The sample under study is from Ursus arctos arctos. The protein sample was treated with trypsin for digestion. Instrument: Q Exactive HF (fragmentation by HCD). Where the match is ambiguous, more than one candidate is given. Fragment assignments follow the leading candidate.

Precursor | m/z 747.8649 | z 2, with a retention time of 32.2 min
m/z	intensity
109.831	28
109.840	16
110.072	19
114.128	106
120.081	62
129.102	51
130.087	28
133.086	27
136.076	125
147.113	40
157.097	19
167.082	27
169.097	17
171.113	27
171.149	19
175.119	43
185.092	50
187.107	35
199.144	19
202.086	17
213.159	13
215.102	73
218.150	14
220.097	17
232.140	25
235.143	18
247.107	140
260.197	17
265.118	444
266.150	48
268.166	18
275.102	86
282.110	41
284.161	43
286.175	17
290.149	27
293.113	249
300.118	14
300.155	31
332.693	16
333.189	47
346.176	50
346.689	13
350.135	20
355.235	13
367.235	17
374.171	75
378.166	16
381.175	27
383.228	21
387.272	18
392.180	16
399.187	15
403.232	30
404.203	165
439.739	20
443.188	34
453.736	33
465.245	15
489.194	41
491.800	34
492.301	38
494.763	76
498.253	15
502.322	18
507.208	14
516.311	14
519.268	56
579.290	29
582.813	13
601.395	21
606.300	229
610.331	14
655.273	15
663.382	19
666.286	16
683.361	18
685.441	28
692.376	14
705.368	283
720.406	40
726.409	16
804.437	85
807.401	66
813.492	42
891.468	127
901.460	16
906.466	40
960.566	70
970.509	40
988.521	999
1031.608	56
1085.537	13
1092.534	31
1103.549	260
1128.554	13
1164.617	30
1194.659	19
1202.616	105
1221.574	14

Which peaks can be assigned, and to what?
y1 = 175.119, y2 = 232.140, y3 = 333.189, y4 = 519.268, y5 = 606.300, y6 = 705.368, y7 = 804.437, y8 = 891.468, y9 = 988.521, y9^2+ = 494.763, y10 = 1103.549, y11 = 1202.616, b2 = 293.113, b3 = 392.180, b4 = 507.208, y9-H2O = 970.509, y10-H2O = 1085.537, b2-H2O = 275.102, b3-H2O = 374.171, b4-H2O = 489.194, a2 = 265.118, internal PS-CO = 157.097, internal PS-H2O = 167.082, internal SV-H2O = 169.097, internal VV-CO = 171.149, internal PS = 185.092, internal SV = 187.107, internal VV = 199.144, internal VD = 215.102, internal PSV-H2O = 266.150, internal SVV-H2O = 268.166, internal DPS-H2O = 282.110, internal PSV = 284.161, internal SVV = 286.175, internal DPS = 300.118, internal YVD = 378.166, internal PSVV = 383.228, internal VDPS = 399.187, imm(Y) = 136.076

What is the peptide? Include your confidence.
EYVDPSVVSWTGR (confidence 99%)